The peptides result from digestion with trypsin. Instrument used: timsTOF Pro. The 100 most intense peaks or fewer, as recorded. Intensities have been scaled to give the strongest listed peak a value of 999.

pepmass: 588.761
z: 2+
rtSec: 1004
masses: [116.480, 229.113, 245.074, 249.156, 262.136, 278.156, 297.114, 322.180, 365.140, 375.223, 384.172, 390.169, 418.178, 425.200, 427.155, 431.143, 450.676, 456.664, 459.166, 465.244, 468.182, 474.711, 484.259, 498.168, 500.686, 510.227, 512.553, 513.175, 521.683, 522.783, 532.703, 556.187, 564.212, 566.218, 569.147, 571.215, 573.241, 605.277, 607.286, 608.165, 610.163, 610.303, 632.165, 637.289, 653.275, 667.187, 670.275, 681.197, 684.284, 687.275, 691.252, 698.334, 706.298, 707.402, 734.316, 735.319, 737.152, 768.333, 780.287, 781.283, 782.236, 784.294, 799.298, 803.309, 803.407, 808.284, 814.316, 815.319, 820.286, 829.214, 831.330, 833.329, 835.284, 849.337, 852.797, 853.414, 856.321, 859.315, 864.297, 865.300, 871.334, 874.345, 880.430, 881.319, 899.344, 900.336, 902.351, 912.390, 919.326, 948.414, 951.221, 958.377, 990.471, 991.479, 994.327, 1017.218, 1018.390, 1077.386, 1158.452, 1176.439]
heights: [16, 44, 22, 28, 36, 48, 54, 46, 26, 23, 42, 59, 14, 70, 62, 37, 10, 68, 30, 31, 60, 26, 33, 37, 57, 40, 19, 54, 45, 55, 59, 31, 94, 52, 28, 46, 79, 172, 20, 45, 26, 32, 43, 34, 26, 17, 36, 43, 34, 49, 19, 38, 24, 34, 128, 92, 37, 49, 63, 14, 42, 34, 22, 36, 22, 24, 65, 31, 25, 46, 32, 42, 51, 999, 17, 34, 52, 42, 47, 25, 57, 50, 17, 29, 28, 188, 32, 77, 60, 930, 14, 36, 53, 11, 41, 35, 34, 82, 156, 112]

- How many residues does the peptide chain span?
  Number of residues: 10.

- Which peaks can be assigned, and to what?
  262.136 -> y2 | 375.223 -> y3 | 605.277 -> y5 | 734.316 -> y6 | 849.337 -> y7 | 948.414 -> y8 | 474.711 -> y8^2 | 229.113 -> b2 | 687.275 -> b6 | 831.330 -> y7-H2O | 425.200 -> b4-H2O | 784.294 -> b7-H2O | 245.074 -> DE internal | 735.319 -> y6 iso1

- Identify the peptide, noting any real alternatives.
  {"EVVDEDDLDK": 0.99}

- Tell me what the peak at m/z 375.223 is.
  Assignment for m/z 375.223: y3, i.e. the last 3 residues (LDK), charge 1+.